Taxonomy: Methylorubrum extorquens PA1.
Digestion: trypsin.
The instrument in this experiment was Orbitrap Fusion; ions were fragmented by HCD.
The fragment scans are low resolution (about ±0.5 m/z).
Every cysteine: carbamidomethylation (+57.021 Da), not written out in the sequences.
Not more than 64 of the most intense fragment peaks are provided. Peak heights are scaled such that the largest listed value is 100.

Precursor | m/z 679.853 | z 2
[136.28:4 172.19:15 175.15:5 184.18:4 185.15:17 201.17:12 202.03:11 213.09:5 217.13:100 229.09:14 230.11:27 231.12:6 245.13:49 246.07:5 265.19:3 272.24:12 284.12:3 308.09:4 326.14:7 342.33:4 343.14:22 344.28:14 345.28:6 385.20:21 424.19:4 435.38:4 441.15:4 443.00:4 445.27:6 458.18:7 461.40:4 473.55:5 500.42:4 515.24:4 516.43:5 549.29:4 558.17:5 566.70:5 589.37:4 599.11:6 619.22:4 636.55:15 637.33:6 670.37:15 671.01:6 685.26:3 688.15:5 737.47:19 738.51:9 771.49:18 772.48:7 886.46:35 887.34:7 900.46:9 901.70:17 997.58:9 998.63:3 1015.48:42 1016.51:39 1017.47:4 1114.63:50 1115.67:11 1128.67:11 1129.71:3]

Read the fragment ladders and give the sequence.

With a charge of 2+, the precursor at m/z 679.853 amounts to 1357.691 Da as a neutral molecule.

y fragments, read from the C-terminus, starting with one water and one proton (19.018):
y1 175.15: +156.13 = R
y2 272.24: +97.09 = P
y3 385.20: +112.96 = L/I
y4 500.42: +115.22 = D
y6 670.37: +169.95 = a gap consistent with A + V, or G + L/I
y7 771.49: +101.12 = T
y8 886.46: +114.97 = D
y9 1015.48: +129.02 = E
y10 1114.63: +99.15 = V
From the end of the y ladder to the whole peptide (MH+): 244.07 = a gap consistent with D + E, or F + P, or L/I + M, or M(+15.99) + P

These singly charged ions give only part of the sequence: [gap 244.07]VEDT[gap 169.95]DLPR. L is written for L/I.

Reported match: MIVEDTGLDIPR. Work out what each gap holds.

MI weighs 244.125, for the gap of 244.07.
GL weighs 170.106, for the gap of 169.95.
Peptide mass: 1357.691 Da (calculated).

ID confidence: 0.99
What each peak is:
| m/z | ion |
|---|---|
| 175.15 | y1 |
| 217.13 | a2 |
| 245.13 | b2 |
| 272.24 | y2 |
| 326.14 | b3-18 |
| 385.20 | y3 |
| 445.27 | a4 |
| 500.42 | y4 |
| 670.37 | y6 |
| 771.49 | y7 |
| 772.48 | y7 isotope |
| 886.46 | y8 |
| 887.34 | y8 isotope |
| 997.58 | y9-18 |
| 998.63 | y9-18 isotope |
| 1015.48 | y9 |
| 1114.63 | y10 |
| 1115.67 | y10 isotope |